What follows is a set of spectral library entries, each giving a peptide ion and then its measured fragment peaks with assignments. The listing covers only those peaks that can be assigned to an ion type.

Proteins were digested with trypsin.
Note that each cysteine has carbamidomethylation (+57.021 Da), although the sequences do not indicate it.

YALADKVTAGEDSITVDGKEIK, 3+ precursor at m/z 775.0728
173.129 13 internal-VT-28
185.129 6 internal-AL
201.124 9 internal-VT
207.113 42 a2
235.107 59 b2
260.196 16 y2
348.192 20 b3
445.255 12 y8^2+
545.312 7 y10^2+
560.287 5 b11^2+
574.356 27 y5
617.802 9 b12^2+
652.314 14 b13-18^2+
661.315 12 b13^2+
662.343 6 b6
689.383 41 y6
695.858 6 y13^2+
697.042 5 y20^3+
731.381 6 y14^2+
759.385 6 b15-18^2+
761.419 14 b7
768.390 7 b15^2+
769.070 8 precursor-18^3+
781.904 9 y15^2+
788.451 39 y7
831.440 7 y16^2+
862.467 10 b8
889.497 100 y8
895.475 12 y17^2+
933.503 12 b9
952.998 11 y18^2+
988.508 21 y19^2+
1002.586 14 y9
1032.513 10 b20^2+
1045.054 19 y20^2+
1080.575 9 y21^2+
1089.609 15 y10
1091.569 12 a11
1119.570 6 b11
1204.640 8 y11
1234.608 11 b12
1303.616 18 b13-18
1321.624 21 b13
1390.713 7 y13
1562.808 6 y15
Match confidence: 0.99

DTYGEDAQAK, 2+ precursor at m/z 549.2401
84.045 5 imm. E-18
84.081 17 imm. K-17
88.040 10 a1
101.071 5 imm. Q
102.055 7 imm. E
129.102 41 y1-18
130.086 10 y1-17
136.076 100 imm. Y
147.113 29 y1
189.087 38 a2
193.097 7 internal-YG-28
199.071 7 b2-18
201.123 11 y2-17
217.082 18 b2
218.150 8 y2
221.092 8 internal-YG
346.208 5 y3
362.136 6 b3-18
417.243 10 y4
441.202 10 y8^2+
661.315 13 y6
718.336 58 y7
881.399 29 y8
Match confidence: 0.99